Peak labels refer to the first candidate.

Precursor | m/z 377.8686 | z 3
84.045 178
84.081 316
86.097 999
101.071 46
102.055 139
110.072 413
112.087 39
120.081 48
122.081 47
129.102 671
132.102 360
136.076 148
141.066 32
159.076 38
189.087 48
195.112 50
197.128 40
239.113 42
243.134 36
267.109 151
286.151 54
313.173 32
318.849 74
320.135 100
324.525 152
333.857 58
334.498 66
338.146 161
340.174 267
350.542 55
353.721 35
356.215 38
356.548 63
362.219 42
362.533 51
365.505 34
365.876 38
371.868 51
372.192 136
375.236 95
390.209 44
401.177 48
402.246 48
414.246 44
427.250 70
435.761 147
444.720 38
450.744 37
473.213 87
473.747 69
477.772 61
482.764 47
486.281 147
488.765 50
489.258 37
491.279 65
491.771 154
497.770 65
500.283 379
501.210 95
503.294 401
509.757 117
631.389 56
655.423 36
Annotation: {"132.10": "y1 +L", "375.24": "y3 +RS", "503.29": "y4 +Q", "631.39": "y5 +K", "497.77": "y8 2+ +EAY", "267.11": "b2 +HE", "338.15": "b3 +A", "501.21": "b4 +Y", "488.77": "y8-H2O 2+", "489.26": "y8-NH3 2+", "320.14": "b3-H2O", "239.11": "a2", "473.21": "a4", "371.87": "prec-H2O 3+", "372.19": "prec-NH3 3+", "84.05": "immonium E-H2O", "84.08": "immonium K-NH3", "86.10": "immonium L/I", "101.07": "immonium Q", "102.06": "immonium E", "110.07": "immonium H", "112.09": "immonium R-NH3", "136.08": "immonium Y"}
Proposed peptide: HEAYKQRSL
Confidence in the match: very strong, 99%
Modified residues: none
Formula: C49H78N16O15
Error: +0.6 ppm
Explained intensity: 54%
Backbone bonds with an ion: 7 of 8
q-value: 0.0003
From protein: Ribosyldihydronicotinamide dehydrogenase [quinone] (NQO2, P16083)
Location: 73-81
Species: Homo sapiens
Measured neutral mass: 1130.584 Da
Stretches of unproven order: R7-S8

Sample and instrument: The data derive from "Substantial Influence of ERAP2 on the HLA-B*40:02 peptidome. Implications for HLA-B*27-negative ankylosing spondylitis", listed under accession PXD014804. The specimen is from Homo sapiens. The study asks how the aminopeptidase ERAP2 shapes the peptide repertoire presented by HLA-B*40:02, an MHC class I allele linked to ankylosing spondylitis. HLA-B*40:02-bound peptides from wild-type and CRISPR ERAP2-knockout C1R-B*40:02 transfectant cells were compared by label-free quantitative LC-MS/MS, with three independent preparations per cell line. Sample details: strain: HMy2.C1R transfected with HLA-B*40:02; material: B lymphoblastoid cells; extract: HLA class I-bound peptides (W6/32 immunoaffinity, acid elution). Enzyme field: none; sample not digested. Instrument: Q Exactive; fragmentation: HCD.